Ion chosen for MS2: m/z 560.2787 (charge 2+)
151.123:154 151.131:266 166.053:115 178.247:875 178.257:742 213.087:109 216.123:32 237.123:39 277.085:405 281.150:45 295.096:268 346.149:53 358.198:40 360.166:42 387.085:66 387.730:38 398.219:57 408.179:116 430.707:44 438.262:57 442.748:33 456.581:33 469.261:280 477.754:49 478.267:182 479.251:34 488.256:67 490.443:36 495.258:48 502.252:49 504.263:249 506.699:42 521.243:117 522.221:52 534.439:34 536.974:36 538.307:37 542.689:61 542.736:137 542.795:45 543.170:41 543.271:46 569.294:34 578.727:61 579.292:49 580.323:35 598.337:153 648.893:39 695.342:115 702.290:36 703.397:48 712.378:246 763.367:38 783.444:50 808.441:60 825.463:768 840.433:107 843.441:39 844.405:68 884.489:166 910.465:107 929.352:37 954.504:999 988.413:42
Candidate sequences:
- FLHSLNIEM[+15.9949] (confidence 99%)
Modifications: oxidation on M9 | Elemental formula: C50H78N12O15S | Theoretical neutral mass: 1118.5430 Da | Intensity explained: 39% | Bonds covered: 5 of 8 | Protein match: Histone lysine demethylase PHF8 (PHF8, Q9UPP1) | Protein positions: 370-378 | Species: Homo sapiens | Residues the ladder does not order: F1-H3, S4-L5
Annotated peaks:
166.053 → y1+
295.096 → y2+
408.179 → y3+
522.221 → y4+
398.219 → b3+
598.337 → b5+
712.378 → b6+
825.463 → b7+
954.504 → b8+
477.754 → b8++
277.085 → y2-H2O+
580.323 → b5-H2O+
808.441 → b7-NH3+
Probable second peptide in the scan: LPKSPPYTAF (2+), giving y2+ 237.123, y6+ 695.342, b7+ 783.444, b8+ 884.489, y8+ 910.465

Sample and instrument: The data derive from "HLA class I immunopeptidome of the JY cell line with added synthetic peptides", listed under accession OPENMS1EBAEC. Source species: Homo sapiens. Recorded for this sample: strain: JY cell line. The spectra come from peptides that were not subjected to protease digestion. The spectra were recorded with CID fragmentation.